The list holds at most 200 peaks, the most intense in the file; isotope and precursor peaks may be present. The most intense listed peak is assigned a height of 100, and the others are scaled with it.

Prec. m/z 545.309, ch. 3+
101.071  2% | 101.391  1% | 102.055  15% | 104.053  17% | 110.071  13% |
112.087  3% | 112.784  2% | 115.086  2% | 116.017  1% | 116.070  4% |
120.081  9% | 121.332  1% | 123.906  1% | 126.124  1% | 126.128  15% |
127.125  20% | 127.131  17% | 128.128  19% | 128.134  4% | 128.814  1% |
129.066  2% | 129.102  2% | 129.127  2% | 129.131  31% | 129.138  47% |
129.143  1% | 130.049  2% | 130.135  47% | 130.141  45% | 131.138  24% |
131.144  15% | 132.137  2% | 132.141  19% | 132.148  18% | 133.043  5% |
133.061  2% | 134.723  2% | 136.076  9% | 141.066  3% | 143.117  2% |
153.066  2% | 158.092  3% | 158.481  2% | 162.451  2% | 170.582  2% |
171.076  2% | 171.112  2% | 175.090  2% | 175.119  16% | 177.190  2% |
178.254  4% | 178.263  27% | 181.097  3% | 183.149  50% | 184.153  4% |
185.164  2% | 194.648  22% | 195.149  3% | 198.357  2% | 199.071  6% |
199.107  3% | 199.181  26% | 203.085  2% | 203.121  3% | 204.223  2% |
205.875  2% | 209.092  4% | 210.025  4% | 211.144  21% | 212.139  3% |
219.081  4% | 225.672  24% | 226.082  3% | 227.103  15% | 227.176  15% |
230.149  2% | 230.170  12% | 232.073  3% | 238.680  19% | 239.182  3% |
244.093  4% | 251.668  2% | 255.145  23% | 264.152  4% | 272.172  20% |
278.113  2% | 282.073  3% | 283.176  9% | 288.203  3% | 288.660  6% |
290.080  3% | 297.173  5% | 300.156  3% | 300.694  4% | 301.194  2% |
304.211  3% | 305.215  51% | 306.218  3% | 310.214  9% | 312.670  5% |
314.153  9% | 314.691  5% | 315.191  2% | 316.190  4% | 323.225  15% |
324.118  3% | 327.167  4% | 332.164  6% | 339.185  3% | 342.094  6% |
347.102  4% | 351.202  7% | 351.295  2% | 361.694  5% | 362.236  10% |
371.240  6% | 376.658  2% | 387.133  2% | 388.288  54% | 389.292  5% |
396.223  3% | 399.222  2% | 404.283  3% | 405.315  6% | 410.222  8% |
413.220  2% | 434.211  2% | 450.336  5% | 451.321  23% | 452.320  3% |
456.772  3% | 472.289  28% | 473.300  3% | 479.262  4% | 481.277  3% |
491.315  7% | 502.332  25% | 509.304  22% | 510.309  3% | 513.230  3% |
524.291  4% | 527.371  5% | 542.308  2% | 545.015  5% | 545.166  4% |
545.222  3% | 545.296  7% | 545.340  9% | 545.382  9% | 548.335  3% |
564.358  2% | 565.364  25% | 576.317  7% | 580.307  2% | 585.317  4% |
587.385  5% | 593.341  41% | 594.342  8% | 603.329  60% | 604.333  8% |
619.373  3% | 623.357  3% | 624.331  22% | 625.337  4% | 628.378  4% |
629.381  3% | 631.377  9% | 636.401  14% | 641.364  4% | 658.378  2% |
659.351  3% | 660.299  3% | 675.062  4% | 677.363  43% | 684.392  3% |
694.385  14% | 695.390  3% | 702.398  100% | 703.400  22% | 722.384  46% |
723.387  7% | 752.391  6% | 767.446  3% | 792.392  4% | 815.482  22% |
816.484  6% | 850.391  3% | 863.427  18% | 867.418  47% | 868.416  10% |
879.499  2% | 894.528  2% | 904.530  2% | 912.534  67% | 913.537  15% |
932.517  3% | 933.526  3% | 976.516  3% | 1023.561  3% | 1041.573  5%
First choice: K(tmtpro)C(cam)EPIVMTVPR
Estimated probability: 98%
Alternatives: none
Formula: C65[13C]7H125N17[15N]2O19S2
Calculated monoisotopic mass: 1632.9016 Da
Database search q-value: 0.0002
Protein: Coronin-1B (Coro1b, Q9WUM3)
Protein positions: 344-354
Taxon: Mus musculus
Residues the ladder does not order: K1-C2
Assigned peaks:
175.119 y1
272.172 y2
371.240 y3
472.289 y4
603.329 y5
702.398 y6
815.482 y7
912.534 y8
456.772 y8 2+
1041.573 y9
593.341 b2
297.173 b2 2+
722.384 b3
361.694 b3 2+
410.222 b4 2+
932.517 b5
158.092 y1-NH3
255.145 y2-NH3
585.317 y5-H2O
684.392 y6-H2O
894.528 y8-H2O
1023.561 y9-H2O
576.317 b2-NH3
288.660 b2-NH3 2+
405.315 a1
694.385 a3
904.530 a5
310.214 int PIV
314.153 int VMT-H2O
332.164 int VMT
387.133 int C(cam)EP
102.055 imm. E
104.053 imm. M
112.087 imm. R-NH3
133.043 imm. C(cam)
305.215 whole tag
126.124 tag reporter
126.128 tag reporter
127.125 tag reporter
127.131 tag reporter
128.128 tag reporter
128.134 tag reporter
129.127 tag reporter
129.131 tag reporter
129.138 tag reporter
129.143 tag reporter
130.135 tag reporter
130.141 tag reporter
131.138 tag reporter
131.144 tag reporter
132.137 tag reporter
132.141 tag reporter
132.148 tag reporter
306.218 whole tag iso1
594.342 b2 iso1
604.333 y5 iso1
695.390 a3 iso1
703.400 y6 iso1
723.387 b3 iso1
816.484 y7 iso1
913.537 y8 iso1
933.526 b5 iso1

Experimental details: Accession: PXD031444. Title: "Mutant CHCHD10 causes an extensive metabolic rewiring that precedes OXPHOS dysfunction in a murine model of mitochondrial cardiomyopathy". organism=Mus musculus. Sample conditions: material: heart. Proteins were cut into peptides with trypsin. Run on Orbitrap Fusion Lumos, fragmented with HCD.